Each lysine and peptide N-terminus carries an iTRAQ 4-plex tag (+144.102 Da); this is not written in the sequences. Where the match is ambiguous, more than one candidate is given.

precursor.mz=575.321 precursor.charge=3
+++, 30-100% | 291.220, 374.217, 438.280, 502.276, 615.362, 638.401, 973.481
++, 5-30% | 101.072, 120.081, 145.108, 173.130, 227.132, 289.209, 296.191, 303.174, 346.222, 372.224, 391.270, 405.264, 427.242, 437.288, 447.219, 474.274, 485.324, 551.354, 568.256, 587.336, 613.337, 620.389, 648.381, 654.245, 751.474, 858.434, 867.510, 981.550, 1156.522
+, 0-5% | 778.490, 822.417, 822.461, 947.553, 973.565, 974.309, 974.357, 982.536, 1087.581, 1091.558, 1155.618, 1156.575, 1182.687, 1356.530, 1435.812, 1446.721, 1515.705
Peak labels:
mz,ion
101.072,imm. Q
120.081,imm. F
145.108,tag ion
291.220,y1
303.174,b2
346.222,a3
374.217,b3
438.280,y2
474.274,a4
502.276,b4
551.354,y3
615.362,b5
620.389,y4-H2O
638.401,y4
751.474,y5
858.434,b7
973.481,b8
981.550,y7
982.536,y7 M+1
1091.558,y8-H2O
1155.618,b10-H2O
1156.575,b10-NH3
Likeliest peptide: SAAQIQDDLSLFK (0.99)
Mods: only the fixed ones | Calculated monoisotopic mass: 1722.9396 Da | Share of listed intensity explained: 73% | Backbone bonds with an ion: 11 of 12 | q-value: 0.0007 | Neutral mass: 1722.941 Da | Stretches of unproven order: S1-A2

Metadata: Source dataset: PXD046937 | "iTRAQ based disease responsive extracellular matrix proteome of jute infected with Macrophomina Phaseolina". The sample originates from Corchorus olitorius. Conditions of this sample: run type: fraction series; material: seedling extracellular matrix; extract: CaCl2-extracted cell wall proteins; itraq mix: uninfected control (114), Macrophomina phaseolina infected 24 h (115), 48 h (116), 96 h (117); fraction: SCX fraction 7. The proteins were cleaved with trypsin. The instrument was TripleTOF 6600.